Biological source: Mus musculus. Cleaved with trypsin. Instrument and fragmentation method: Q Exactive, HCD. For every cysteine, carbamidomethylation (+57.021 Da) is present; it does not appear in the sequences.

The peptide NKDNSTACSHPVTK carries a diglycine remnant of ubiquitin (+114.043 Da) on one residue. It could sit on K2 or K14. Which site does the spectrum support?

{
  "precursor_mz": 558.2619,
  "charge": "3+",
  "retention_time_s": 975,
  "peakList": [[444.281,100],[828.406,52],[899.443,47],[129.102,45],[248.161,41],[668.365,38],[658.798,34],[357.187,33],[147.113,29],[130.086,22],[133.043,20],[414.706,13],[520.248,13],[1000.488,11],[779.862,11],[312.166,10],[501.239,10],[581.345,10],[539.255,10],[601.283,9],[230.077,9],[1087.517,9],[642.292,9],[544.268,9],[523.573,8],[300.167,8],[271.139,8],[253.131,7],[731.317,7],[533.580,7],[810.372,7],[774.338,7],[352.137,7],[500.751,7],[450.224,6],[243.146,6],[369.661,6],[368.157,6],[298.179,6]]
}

The ions y4 at 444.281, y7 at 828.406 and y8 at 899.443 fit K2 and not K14. The modification is assigned to K2: NK[GG]DNSTACSHPVTK.

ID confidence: 0.99
Interpreted peaks:
* 147.113 = y1 +K
* 248.161 = y2 +T
* 444.281 = y4 +PV
* 581.345 = y5 +H
* 668.365 = y6 +S
* 828.406 = y7 +C
* 414.706 = y7²⁺
* 899.443 = y8 +A
* 450.224 = y8²⁺
* 1000.488 = y9 +T
* 500.751 = y9²⁺
* 1087.517 = y10 +S
* 544.268 = y10²⁺
* 601.283 = y11²⁺ +N
* 658.798 = y12²⁺ +D
* 779.862 = y13²⁺ +K[GG]
* 520.248 = y13³⁺
* 357.187 = b2 +NK[GG]
* 774.338 = b6
* 129.102 = y1-H2O
* 130.086 = y1-NH3
* 230.077 = int DN
* 298.179 = int PVT
* 133.043 = Imm-C(cam)